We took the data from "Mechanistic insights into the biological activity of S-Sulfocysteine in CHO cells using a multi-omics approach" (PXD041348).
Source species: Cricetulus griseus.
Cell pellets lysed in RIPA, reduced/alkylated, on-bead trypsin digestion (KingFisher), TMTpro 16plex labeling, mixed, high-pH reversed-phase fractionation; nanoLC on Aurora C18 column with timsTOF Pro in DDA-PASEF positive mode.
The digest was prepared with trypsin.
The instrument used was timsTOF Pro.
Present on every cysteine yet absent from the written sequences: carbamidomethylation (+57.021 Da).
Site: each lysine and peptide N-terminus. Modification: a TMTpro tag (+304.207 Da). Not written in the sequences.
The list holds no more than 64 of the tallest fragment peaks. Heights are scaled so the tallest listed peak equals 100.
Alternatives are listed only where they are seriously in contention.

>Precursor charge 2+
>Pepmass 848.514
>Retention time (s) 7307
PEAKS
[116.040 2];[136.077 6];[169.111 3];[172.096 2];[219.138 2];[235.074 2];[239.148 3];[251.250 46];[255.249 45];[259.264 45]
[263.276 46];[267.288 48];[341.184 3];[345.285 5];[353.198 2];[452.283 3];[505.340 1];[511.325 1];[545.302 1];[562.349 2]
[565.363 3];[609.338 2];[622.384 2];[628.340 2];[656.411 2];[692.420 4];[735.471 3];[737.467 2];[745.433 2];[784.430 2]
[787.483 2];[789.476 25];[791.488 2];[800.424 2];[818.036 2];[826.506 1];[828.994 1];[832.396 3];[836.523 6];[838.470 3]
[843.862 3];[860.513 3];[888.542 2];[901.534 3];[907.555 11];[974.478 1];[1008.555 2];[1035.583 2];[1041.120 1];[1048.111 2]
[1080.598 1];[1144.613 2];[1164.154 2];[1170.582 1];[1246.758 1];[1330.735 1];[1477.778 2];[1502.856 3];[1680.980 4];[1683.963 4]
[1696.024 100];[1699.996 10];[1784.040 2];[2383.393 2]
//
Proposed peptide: FLGLTAPPGSK - 0.85
Mods: only the fixed ones
Molecular formula: C67[13C]14H132N14[15N]4O20
Monoisotopic mass: 1695.0216 Da
Intensity explained: 32%
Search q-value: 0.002
Order not fixed by the main ion series: P8-K11
Matched peaks: 692.420: y4, 789.476: y5, 860.513: y6, 452.283: b1, 565.363: b2, 622.384: b3, 735.471: b4, 836.523: b5, 907.555: b6, 1696.024: precursor